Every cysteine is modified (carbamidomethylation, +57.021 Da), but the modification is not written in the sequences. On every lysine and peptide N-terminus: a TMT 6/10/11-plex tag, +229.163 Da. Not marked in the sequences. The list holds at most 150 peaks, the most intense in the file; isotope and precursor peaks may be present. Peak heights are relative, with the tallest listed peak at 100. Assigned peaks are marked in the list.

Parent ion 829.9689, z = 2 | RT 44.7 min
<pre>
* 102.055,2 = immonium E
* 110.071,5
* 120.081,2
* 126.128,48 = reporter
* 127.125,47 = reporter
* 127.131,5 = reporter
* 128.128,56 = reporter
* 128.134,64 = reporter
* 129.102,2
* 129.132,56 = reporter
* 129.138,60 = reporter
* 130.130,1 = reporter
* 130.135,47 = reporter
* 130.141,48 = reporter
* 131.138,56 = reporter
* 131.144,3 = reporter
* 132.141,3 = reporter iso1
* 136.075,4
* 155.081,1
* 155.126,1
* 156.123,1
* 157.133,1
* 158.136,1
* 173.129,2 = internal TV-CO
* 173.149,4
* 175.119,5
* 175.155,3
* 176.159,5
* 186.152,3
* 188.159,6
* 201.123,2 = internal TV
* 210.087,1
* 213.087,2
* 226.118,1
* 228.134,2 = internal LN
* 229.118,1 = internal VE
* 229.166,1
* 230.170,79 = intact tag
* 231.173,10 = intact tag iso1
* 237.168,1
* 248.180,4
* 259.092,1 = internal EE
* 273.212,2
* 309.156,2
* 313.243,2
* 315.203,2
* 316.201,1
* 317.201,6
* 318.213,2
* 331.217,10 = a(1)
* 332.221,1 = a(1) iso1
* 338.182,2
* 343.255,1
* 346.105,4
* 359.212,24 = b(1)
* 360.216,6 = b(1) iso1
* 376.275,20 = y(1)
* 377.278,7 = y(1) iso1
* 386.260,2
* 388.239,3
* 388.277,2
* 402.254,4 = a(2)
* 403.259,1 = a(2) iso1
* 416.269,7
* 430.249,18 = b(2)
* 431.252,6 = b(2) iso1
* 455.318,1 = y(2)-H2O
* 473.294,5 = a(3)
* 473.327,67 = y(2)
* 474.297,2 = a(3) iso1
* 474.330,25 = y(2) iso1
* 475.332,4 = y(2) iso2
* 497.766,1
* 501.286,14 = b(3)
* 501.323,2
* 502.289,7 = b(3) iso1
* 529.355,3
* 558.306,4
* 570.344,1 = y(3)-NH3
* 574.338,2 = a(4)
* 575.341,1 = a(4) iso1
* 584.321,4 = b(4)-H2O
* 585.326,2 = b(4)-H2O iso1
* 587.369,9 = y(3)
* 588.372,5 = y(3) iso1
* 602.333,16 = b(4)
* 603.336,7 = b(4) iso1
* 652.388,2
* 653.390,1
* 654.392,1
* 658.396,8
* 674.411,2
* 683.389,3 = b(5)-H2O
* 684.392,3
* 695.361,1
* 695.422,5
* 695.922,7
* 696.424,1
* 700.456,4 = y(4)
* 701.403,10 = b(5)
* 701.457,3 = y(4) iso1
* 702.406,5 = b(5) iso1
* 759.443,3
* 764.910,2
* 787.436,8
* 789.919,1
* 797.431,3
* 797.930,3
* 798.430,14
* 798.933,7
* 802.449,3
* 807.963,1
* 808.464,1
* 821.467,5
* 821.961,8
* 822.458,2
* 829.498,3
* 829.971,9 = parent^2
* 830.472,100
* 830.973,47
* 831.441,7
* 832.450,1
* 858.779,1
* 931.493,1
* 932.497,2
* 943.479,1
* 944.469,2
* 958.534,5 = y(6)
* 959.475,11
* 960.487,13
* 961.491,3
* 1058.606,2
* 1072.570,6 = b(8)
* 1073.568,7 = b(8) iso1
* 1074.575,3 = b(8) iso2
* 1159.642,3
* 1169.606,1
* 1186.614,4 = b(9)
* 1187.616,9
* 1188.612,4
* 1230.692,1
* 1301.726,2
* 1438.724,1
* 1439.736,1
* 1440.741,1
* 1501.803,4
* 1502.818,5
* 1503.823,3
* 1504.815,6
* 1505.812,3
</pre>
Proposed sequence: EAATVEELNPK
Confidence: high, 99%
Elemental formula: C67[13C]8H125N15[15N]2O24
Calculated monoisotopic mass: 1657.9292 Da
Share of listed intensity explained: 68%
Protein match: Nucleosome assembly protein 1-like 4 (Nap1l4, Q78ZA7)
Organism: Mus musculus
Measured neutral mass: 1657.923 Da

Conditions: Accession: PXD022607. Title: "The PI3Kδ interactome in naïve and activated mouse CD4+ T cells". The sample material stems from Mus musculus. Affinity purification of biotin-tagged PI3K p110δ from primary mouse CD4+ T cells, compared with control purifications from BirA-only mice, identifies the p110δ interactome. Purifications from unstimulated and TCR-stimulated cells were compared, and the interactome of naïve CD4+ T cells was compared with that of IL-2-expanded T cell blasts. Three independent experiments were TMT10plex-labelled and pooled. Conditions of this sample: material: CD4+ T cell blasts; extract: streptavidin affinity purification; mixed: p110δ-AviTag vs control pull-down, unstimulated vs TCR-stimulated. enzyme=trypsin. The peptide ions were fragmented by HCD; the mass spectrometer was Q Exactive Plus.